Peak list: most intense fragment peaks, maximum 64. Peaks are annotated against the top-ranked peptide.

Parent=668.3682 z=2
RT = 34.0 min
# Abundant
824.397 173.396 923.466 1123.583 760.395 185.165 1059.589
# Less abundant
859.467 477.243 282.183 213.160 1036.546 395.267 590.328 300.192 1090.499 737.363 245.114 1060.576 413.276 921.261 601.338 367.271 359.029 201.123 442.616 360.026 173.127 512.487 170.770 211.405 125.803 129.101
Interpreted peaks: 173.13 [int. LS-28], 185.17 [a2], 201.12 [int. LS], 213.16 [b2], 282.18 [b3-18], 300.19 [b3], 395.27 [b4-18], 413.28 [b4], 477.24 [y5], 590.33 [y6], 737.36 [y7], 760.40 [y8-64], 824.40 [y8], 859.47 [y9-64], 923.47 [y9], 1036.55 [y10], 1059.59 [y11-64], 1123.58 [y11]
Hits:
1) VLSIVSM[+15.9949]LGSTGR | 99%
Modified residues: oxidation on M7 | Theoretical neutral mass: 1334.7228 Da | Error: -0.7 ppm | Matched intensity: 73% | Cleavages seen: 7 of 12 | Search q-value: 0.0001 | Protein match: Aclacinomycin methylesterase RdmC (rdmC, A0A0D8FR50) | Taxon: Ferrimicrobium acidiphilum | Residues whose order the peaks leave open: V1-L2, G9-R13

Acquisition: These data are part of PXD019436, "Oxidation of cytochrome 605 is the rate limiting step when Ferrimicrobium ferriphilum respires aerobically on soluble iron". The biological source of the sample is Ferrimicrobium acidiphilum DSM 19497. Sample details: run type: fraction series; strain: DSM 19497; material: cells; fraction: basic reverse phase fraction 05. Proteins were cut into peptides with trypsin. Instrument used: Orbitrap Fusion. Fragmentation used: HCD.